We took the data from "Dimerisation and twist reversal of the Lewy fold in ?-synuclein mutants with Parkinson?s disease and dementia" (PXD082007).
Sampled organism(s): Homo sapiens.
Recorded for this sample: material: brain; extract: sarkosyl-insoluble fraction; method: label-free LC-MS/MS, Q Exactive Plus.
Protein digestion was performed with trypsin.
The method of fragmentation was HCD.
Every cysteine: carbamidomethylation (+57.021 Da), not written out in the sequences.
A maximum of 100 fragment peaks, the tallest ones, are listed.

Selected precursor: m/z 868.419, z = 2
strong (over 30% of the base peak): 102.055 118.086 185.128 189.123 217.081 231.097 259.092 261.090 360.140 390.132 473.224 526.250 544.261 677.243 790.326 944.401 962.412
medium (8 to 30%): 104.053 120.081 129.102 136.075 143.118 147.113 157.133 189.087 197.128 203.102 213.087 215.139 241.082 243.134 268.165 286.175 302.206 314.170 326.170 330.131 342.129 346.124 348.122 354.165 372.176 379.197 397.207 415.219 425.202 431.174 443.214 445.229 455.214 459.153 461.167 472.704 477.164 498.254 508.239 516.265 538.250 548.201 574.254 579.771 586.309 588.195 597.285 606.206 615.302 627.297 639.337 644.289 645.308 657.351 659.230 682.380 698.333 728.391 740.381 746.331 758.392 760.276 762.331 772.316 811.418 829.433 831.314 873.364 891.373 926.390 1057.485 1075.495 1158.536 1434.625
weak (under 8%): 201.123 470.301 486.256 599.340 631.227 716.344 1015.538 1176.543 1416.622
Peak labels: y1 (118.086), y2 (189.123), y3 (302.206), b2 (217.081), b3 (348.122), b4 (477.164), b5 (606.206), b6 (677.243), b7 (790.326), b8 (891.373), b9 (962.412), b10 (1075.495), b11 (1176.543), b13 (1434.625), b4-H2O (459.153), b5-H2O (588.195), b6-H2O (659.230), b7-H2O (772.316), b8-H2O (873.364), b9-H2O (944.401), b10-H2O (1057.485), b11-H2O (1158.536), b13-H2O (1416.622), a2 (189.087), a7 (762.331), ALT-H2O internal (268.165), ALT internal (286.175), EAL internal (314.170), EEA internal (330.131), TEE-H2O internal (342.129), EEL-H2O internal (354.165), TEE internal (360.140), EEL internal (372.176), EME internal (390.132), EALT internal (415.219), EEAL internal (443.214), MEEA internal (461.167), ITEE internal (473.224), imm(E) (102.055), imm(M) (104.053)
Call: SEMEEALTAITEELAV - very high, 99%
Modifications: none
Molecular formula: C73H122N16O30S
Theoretical neutral mass: 1734.8233 Da
Matched intensity: 53%
Cleavages seen: 13 of 15
From protein: Neurofilament medium polypeptide (NEFM, P07197)
Organism: Homo sapiens
Observed mass: 1734.823 Da
Peptide ends: one end was not made by the enzyme
Residues whose order the peaks leave open: S1-E2